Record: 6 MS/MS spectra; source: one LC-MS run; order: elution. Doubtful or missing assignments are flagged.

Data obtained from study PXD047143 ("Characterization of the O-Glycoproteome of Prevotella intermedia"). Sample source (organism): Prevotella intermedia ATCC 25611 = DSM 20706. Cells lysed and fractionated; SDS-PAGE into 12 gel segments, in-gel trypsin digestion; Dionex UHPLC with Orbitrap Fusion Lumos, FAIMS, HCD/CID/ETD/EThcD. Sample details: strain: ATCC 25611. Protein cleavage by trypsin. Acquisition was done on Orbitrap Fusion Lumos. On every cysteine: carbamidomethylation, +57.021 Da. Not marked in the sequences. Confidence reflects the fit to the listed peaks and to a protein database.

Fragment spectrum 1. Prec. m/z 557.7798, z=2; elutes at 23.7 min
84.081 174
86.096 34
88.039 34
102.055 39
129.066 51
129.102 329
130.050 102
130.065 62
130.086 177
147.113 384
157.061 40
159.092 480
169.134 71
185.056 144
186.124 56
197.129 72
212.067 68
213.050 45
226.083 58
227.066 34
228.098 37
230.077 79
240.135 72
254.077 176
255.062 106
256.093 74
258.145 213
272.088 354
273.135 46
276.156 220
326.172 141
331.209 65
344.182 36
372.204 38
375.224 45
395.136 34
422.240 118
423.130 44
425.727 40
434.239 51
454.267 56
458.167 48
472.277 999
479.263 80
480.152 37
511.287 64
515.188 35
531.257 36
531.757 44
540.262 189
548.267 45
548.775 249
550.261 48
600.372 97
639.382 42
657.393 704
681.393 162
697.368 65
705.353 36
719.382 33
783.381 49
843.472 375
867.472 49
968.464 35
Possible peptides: {"(+42.01)-DNWGKPVEK": "85%"}
PTMs: acetylation on the N-terminus
Matched intensity: 75%
Cleavages seen: 8 of 8
Order taken from the database: none
Fragment annotation: 84.081 is imm K-17, 88.039 is imm D, 102.055 is imm E, 129.102 is y(1)-18, 130.050 is a(1), 130.086 is y(1)-17, 147.113 is y(1), 159.092 is imm W, 169.134 is int PV-28, 186.124 is int GK, 197.129 is int PV, 254.077 is b(2)-18, 255.062 is b(2)-17, 258.145 is y(2)-18, 272.088 is b(2), 276.156 is y(2), 326.172 is int PVE, 372.204 is int WGK, 375.224 is y(3), 422.240 is y(7)^2, 454.267 is y(4)-18, 458.167 is b(3), 472.277 is y(4), 479.263 is y(8)^2, 515.188 is b(4), 548.775 is precursor-18^2, 600.372 is y(5), 639.382 is y(6)-18, 657.393 is y(6), 843.472 is y(7)

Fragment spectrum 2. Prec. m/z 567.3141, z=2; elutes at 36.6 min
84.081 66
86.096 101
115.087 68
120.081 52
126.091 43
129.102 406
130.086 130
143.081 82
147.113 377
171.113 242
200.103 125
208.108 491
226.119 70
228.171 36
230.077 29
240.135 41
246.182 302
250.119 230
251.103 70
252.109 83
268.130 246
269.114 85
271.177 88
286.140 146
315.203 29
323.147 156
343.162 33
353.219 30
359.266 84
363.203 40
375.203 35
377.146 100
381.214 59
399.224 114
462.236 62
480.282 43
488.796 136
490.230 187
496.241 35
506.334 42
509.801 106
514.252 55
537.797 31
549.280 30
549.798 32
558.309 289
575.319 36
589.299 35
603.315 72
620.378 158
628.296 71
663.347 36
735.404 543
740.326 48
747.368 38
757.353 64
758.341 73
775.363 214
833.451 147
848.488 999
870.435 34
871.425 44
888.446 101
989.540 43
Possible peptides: {"(+42.01)-DKLDNFIVK": "90%"}
PTMs: acetylation on the N-terminus
Matched intensity: 68%
Cleavages seen: 8 of 8
Order taken from the database: none
Fragment annotation: 84.081 is imm K-17, 86.096 is imm L/I, 120.081 is imm F, 129.102 is y(1)-18, 130.086 is y(1)-17, 147.113 is y(1), 228.171 is y(2)-18, 230.077 is int DN, 246.182 is y(2), 268.130 is b(2)-18, 269.114 is b(2)-17, 286.140 is b(2), 343.162 is int LDN, 359.266 is y(3), 375.203 is int NFI, 377.146 is int DNF, 381.214 is b(3)-18, 399.224 is b(3), 480.282 is y(8)-17^2, 488.796 is y(8)^2, 490.230 is int LDNF, 496.241 is b(4)-18, 506.334 is y(4), 514.252 is b(4), 558.309 is precursor-18^2, 620.378 is y(5), 628.296 is b(5), 735.404 is y(6), 747.368 is a(6), 757.353 is b(6)-18, 758.341 is b(6)-17, 775.363 is b(6), 848.488 is y(7), 870.435 is b(7)-18, 871.425 is b(7)-17, 888.446 is b(7)

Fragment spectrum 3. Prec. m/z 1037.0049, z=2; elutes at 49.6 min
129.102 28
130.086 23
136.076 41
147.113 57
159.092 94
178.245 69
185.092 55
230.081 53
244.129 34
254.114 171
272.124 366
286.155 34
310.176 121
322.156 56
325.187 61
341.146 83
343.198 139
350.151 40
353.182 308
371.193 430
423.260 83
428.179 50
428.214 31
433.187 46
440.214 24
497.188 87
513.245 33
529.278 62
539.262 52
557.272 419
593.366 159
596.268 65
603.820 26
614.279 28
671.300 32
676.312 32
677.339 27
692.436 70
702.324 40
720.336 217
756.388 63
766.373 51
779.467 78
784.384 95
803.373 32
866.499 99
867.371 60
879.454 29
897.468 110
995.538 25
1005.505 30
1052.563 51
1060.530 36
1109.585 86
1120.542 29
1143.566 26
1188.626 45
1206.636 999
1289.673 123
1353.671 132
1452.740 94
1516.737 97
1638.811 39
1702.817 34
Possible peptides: {"(+26.02)-TGSVWYM(+15.99)PGGESSVGLLYK": "90%"}
PTMs: an acetaldehyde adduct on the N-terminus and oxidation on M7
Matched intensity: 85%
Cleavages seen: 16 of 18
Order taken from the database: T1-G2, G15-L16
Fragment annotation: 129.102 is y(1)-18, 130.086 is y(1)-17, 136.076 is imm Y, 147.113 is y(1), 159.092 is imm W, 185.092 is b(2), 244.129 is a(3), 254.114 is b(3)-18, 272.124 is b(3), 286.155 is int VW, 310.176 is y(2), 322.156 is int WY-28, 341.146 is int PGGE, 343.198 is a(4), 350.151 is int WY, 353.182 is b(4)-18, 371.193 is b(4), 423.260 is y(3), 428.179 is int PGGES, 497.188 is int WYM(+15.99), 529.278 is a(5), 539.262 is b(5)-18, 557.272 is b(5), 593.366 is y(5), 603.820 is y(12)^2, 677.339 is y(13)^2, 692.436 is y(6), 702.324 is b(6)-18, 720.336 is b(6), 779.467 is y(7), 803.373 is b(7)-64, 866.499 is y(8), 867.371 is b(7), 995.538 is y(9), 1052.563 is y(10), 1109.585 is y(11), 1188.626 is y(12)-18, 1206.636 is y(12), 1289.673 is y(13)-64, 1353.671 is y(13), 1452.740 is y(14)-64, 1516.737 is y(14), 1638.811 is y(15)-64, 1702.817 is y(15)

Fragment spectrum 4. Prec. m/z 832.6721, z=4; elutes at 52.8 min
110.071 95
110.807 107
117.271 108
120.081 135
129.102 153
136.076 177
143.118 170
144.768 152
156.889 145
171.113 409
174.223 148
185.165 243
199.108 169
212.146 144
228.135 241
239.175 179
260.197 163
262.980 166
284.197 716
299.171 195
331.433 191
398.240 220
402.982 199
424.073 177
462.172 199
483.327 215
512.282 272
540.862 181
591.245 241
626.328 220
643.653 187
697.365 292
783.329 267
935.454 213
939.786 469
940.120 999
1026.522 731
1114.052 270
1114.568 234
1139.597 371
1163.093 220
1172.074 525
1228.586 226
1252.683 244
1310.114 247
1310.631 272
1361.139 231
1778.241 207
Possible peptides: {"GLIVGAPTYNN(+0.98)GLYHEM(+15.99)EVLLSEIANHDIK": "65%", "GLIVGAPTYN(+0.98)NGLYHEM(+15.99)EVLLSEIANHDIK": "15%", "GLIVGAPTYNNGLYHEM(+15.99)EVLLSEIANHDIK with an M+1 precursor": "5%"}
Fragment annotation (best match): 110.071 is imm H, 129.102 is y(1)-18, 136.076 is imm Y, 143.118 is a(2), 171.113 is b(2), 199.108 is int PT, 228.135 is int VGA, 260.197 is y(2), 284.197 is b(3), 299.171 is int IAN, 512.282 is y(4), 591.245 is int PTYNN(+0.98), 626.328 is y(5), 697.365 is y(6), 939.786 is y(24)^3, 940.120 is y(24)^3 iso1, 1026.522 is y(9), 1114.052 is y(19)^2, 1139.597 is y(10), 1228.586 is y(21)^2, 1252.683 is y(11), 1310.114 is y(22)^2

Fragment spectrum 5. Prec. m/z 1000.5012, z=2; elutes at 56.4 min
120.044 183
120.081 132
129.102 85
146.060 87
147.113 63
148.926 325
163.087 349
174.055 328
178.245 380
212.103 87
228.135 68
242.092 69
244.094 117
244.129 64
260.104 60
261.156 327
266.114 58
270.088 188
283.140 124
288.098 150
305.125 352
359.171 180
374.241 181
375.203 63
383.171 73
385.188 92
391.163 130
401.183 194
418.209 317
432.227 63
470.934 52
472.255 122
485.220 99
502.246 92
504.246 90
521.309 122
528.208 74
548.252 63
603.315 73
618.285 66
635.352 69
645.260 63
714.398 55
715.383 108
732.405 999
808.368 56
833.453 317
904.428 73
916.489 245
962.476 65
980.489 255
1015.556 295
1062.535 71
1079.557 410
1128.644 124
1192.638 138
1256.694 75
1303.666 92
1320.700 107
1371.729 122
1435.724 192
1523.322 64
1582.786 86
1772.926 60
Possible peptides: {"W(+3.99)NLFDQIVM(+15.99)TPNFLNK": "90%"}
PTMs: oxidation to kynurenine on W1 and oxidation on M9
Matched intensity: 72%
Cleavages seen: 14 of 15
Order taken from the database: W1-N2
Fragment annotation: 120.081 is imm F, 129.102 is y(1)-18, 147.113 is y(1), 163.087 is a(1), 212.103 is int PN, 228.135 is int NL, 244.094 is int DQ, 244.129 is y(2)-17, 261.156 is y(2), 288.098 is b(2)-17, 305.125 is b(2), 359.171 is int PNF, 374.241 is y(3), 375.203 is int NLF, 391.163 is int FDQ, 401.183 is b(3)-17, 418.209 is b(3), 472.255 is int PNFL, 504.246 is int LFDQ, 521.309 is y(4), 548.252 is b(4)-17, 635.352 is y(5), 715.383 is y(6)-17, 732.405 is y(6), 808.368 is b(6), 833.453 is y(7), 904.428 is b(7)-17, 916.489 is y(8)-64, 962.476 is y(8)-18, 980.489 is y(8), 1015.556 is y(9)-64, 1062.535 is y(9)-17, 1079.557 is y(9), 1128.644 is y(10)-64, 1192.638 is y(10), 1256.694 is y(11)-64, 1303.666 is y(11)-17, 1320.700 is y(11), 1371.729 is y(12)-64, 1435.724 is y(12), 1582.786 is y(13)

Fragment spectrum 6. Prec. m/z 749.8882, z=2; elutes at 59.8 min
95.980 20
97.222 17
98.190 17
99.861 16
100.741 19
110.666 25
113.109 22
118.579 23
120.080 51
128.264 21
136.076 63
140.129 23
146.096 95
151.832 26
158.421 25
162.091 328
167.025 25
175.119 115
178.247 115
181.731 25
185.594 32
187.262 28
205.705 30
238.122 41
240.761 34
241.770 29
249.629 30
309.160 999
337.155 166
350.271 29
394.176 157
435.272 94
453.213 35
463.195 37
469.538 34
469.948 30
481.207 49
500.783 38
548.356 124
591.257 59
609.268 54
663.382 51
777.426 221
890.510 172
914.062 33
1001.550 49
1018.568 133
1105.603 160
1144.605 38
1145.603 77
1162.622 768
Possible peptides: {"(+26.02)-FYGSQINDIFIR": "80%"}
Fragment annotation: 120.080 is imm F, 136.076 is imm Y, 146.096 is a(1), 175.119 is y(1), 309.160 is a(2), 337.155 is b(2), 394.176 is b(3), 435.272 is y(3), 453.213 is a(4), 463.195 is b(4)-18, 481.207 is b(4), 500.783 is y(8)-18^2, 548.356 is y(4), 591.257 is b(5)-18, 609.268 is b(5), 663.382 is y(5), 777.426 is y(6), 890.510 is y(7), 1001.550 is y(8)-17, 1018.568 is y(8), 1105.603 is y(9), 1144.605 is y(10)-18, 1145.603 is y(10)-17, 1162.622 is y(10)